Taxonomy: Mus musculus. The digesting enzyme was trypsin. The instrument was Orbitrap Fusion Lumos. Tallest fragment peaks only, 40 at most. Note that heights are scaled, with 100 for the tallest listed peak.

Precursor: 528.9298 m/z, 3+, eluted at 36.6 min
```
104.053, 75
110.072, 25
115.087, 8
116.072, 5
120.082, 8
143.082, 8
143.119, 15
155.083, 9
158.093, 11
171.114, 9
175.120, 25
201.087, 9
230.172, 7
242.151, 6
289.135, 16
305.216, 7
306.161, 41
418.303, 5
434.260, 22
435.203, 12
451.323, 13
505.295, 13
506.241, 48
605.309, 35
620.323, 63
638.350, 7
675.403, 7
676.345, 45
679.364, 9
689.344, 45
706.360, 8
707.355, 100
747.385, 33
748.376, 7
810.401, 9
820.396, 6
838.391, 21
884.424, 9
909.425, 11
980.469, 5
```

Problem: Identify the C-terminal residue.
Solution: That is arginine (R).

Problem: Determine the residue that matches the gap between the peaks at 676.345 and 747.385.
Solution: The residue mass of alanine (A) is 71.037, which matches the gap of 71.040.

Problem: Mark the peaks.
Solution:
mz,ion
175.120,y1
306.161,y2
435.203,y3
506.241,y4
605.309,y5
676.345,y6
747.385,y7
434.260,b1
505.295,b2
620.323,b3
707.355,b4
838.391,b5
909.425,b6
980.469,b7
158.093,y1-NH3
289.135,y2-NH3
689.344,b4-H2O
679.364,a4
810.401,a5
115.087,int. AA-CO
143.082,int. AA
143.119,int. AV-CO
171.114,int. AV
201.087,int. AE
242.151,int. AAV
104.053,immonium M
305.216,cleaved tag

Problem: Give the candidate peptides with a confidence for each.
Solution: (+304.21)-EADSMAAVAEMR (0.99)

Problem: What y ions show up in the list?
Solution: y1, y2, y3, y4, y5, y6 and y7.

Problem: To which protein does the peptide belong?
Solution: Ecotropic viral integration site 5 like (Evi5l, H3BKQ3), residues 661 to 672.

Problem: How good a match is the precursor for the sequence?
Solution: The error is +4.3 ppm, given a calculated m/z of 528.9275.